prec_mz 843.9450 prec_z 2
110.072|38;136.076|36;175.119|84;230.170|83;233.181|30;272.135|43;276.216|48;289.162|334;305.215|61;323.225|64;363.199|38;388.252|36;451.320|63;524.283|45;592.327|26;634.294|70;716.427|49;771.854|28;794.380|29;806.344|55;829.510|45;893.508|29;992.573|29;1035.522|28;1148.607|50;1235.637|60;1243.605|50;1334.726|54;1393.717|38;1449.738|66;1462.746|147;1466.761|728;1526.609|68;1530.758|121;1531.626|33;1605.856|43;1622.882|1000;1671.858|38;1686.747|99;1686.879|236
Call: [TMTpro]-M[Oxidation]SLQLYQVDNR
Certainty: firm
Calculated mass: 1685.8731 Da
Bonds covered: 6 of 10
Fragment matches:
110.072|38 <?>;136.076|36 <immonium Y>;175.119|84 <y1>;230.170|83 <?>;233.181|30 <?>;272.135|43 <y2-17>;276.216|48 <?>;289.162|334 <y2>;305.215|61 <intact tag>;323.225|64 <?>;363.199|38 <?>;388.252|36 <?>;451.320|63 <?>;524.283|45 <?>;592.327|26 <?>;634.294|70 <?>;716.427|49 <b4-64>;771.854|28 <?>;794.380|29 <y6>;806.344|55 <?>;829.510|45 <b5-64>;893.508|29 <b5>;992.573|29 <b6-64>;1035.522|28 <y8>;1148.607|50 <y9>;1235.637|60 <y10>;1243.605|50 <?>;1334.726|54 <b9-64>;1393.717|38 <?>;1449.738|66 <?>;1462.746|147 <?>;1466.761|728 <?>;1526.609|68 <?>;1530.758|121 <?>;1531.626|33 <?>;1605.856|43 <?>;1622.882|1000 <?>;1671.858|38 <?>;1686.747|99 <?>;1686.879|236 <parent>

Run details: Origin (species): Python bivittatus. Conditions of this sample: material: heart ventricle tissue; mixed: pooled feeding timepoints (TMT multiplex). The proteins underwent trypsin digestion. MS instrument: Q Exactive HF-X. These are deconvoluted peaks, so an ion of higher charge, the precursor included, can appear at its 1+ m/z.